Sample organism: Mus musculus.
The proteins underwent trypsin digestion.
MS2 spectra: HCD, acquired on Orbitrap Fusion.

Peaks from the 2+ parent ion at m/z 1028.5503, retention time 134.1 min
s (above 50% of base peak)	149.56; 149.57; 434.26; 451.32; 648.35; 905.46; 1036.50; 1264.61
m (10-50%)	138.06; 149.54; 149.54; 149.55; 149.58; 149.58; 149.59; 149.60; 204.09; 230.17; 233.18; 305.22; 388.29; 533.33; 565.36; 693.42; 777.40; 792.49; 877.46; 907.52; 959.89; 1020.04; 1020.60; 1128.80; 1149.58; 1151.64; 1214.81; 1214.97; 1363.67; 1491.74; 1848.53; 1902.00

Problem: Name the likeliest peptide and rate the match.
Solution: [+304.2071]-EVDEQMLN[+0.9840]VQNK[+304.2071]
Est. probability: 99%

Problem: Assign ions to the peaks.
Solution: 451.32 [y1], 565.36 [y2], 693.42 [y3], 792.49 [y4], 907.52 [y5], 1020.60 [y6], 1151.64 [y7], 434.26 [b1], 533.33 [b2], 648.35 [b3], 777.40 [b4], 905.46 [b5], 1036.50 [b6], 1149.58 [b7], 1264.61 [b8], 1363.67 [b9], 1491.74 [b10], 877.46 [a5], 1020.04 [parent-NH3²⁺], 305.22 [tag ion]